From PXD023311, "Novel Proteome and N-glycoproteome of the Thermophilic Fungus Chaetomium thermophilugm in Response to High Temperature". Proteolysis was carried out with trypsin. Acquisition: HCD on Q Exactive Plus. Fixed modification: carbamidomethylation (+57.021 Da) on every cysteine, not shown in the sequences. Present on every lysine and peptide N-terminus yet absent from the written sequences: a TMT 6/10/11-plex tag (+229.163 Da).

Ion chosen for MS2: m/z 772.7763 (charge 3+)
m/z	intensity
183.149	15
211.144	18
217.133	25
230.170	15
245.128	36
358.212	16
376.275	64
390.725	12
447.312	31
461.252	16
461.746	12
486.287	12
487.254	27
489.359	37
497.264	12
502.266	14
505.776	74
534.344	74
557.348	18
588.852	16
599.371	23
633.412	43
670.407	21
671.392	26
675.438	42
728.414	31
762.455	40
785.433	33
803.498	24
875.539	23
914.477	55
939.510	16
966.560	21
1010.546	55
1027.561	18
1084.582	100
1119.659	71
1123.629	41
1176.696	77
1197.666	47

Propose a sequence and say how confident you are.
GQALADELGIPFLEVSAK
Estimated confidence: very high

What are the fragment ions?
1084.58 [b9], 534.34 [y3], 1119.66 [y8], 376.28 [y1], 914.48 [b7], 1197.67 [b10], 633.41 [y4], 762.46 [y5], 245.13 [int(PF)], 785.43 [b6], 447.31 [y2], 487.25 [int(PFLE)], 217.13 [int(PF-CO)], 875.54 [y6], 599.37 [b4], 670.41 [b5], 211.14 [int(IP)], 1027.56 [b8], 358.21 [int(IPF)], 230.17 [intact tag], 183.15 [int(IP-CO)], 486.29 [b3]